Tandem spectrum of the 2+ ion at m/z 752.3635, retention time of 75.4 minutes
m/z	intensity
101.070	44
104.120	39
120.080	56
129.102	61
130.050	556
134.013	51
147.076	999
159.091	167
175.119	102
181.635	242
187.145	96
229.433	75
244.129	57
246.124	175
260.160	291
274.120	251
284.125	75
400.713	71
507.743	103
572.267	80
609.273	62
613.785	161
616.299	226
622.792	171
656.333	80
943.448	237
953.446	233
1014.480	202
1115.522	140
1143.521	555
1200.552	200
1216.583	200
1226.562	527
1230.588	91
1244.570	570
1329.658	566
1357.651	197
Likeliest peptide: SWWRPTEAETIQ [99%]
Mods: none
Precursor error: -2.0 ppm
Explained intensity: 78%
Backbone bonds with an ion: 7 of 11
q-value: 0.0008
Measured neutral mass: 1502.712 Da
Termini: one end was not made by the enzyme
Order taken from the database: S1-W2, W3-R4, P5-E7
Annotation:
147.076  y1
1244.570  b10
1329.658  a11
130.050  y1-NH3
1143.521  b9
1226.562  b10-H2O
260.160  y2
274.120  b2
943.448  b7
616.299  b4
1014.480  b8
1357.651  b11
246.124  a2
622.792  b10²⁺
159.091  imm. W
613.785  b10-H2O²⁺
1115.522  a9
507.743  b8²⁺
572.267  b9²⁺
101.070  imm. Q

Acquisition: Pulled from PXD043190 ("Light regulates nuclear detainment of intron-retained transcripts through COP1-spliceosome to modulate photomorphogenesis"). The sample under study is from Arabidopsis thaliana. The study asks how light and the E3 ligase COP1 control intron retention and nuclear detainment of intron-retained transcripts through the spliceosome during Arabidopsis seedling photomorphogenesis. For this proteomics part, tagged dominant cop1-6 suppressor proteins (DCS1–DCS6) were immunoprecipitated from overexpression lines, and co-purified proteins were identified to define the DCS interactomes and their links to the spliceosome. Experimental condition: genotype: DCS3 overexpression (HA tag); treatment: immunoprecipitation bait DCS3 (HA tag). Digestion: trypsin. Run on Orbitrap Fusion, fragmented with HCD.